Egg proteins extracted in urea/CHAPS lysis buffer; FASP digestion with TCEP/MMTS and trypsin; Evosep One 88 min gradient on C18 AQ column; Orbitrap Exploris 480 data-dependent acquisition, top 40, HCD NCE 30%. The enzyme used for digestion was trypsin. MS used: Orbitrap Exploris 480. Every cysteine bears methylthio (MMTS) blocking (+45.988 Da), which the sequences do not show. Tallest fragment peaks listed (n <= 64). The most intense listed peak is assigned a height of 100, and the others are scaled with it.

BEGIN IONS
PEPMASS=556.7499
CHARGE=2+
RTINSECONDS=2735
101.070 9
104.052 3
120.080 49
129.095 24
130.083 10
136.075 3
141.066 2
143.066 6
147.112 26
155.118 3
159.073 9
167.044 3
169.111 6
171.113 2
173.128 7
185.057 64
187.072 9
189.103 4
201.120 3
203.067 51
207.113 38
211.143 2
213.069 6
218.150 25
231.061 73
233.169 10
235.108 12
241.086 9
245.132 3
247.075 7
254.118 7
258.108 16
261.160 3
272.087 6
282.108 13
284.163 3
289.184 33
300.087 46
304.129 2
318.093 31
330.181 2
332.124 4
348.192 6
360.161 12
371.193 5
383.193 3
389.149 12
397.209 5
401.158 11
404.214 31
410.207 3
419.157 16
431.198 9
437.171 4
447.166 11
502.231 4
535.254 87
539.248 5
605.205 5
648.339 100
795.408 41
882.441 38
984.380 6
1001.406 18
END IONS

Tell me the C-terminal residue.
Lysine, K.

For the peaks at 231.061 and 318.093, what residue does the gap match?
The residue mass of serine (S) is 87.032, which matches the gap of 87.032.

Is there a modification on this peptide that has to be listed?
The answer is no.

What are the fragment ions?
147.112 [y1 +K] | 218.150 [y2 +A] | 289.184 [y3 +A] | 404.214 [y4 +D] | 535.254 [y5 +M] | 648.339 [y6 +I] | 795.408 [y7 +F] | 882.441 [y8 +S] | 231.061 [b2 +DD] | 318.093 [b3 +S] | 203.067 [a2] | 187.072 [int. DA] | 207.113 [int. SF-28] | 235.108 [int. SF] | 245.132 [int. IM] | 247.075 [int. MD] | 258.108 [int. DAA] | 261.160 [int. FI] | 330.181 [int. SFI-18] | 348.192 [int. SFI] | 360.161 [int. IMD] | 389.149 [int. MDAA] | 431.198 [int. IMDA] | 104.052 [imm(M)] | 120.080 [imm(F)]

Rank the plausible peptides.
DDSFIMDAAK
Match probability: 0.99
Not ruled out: none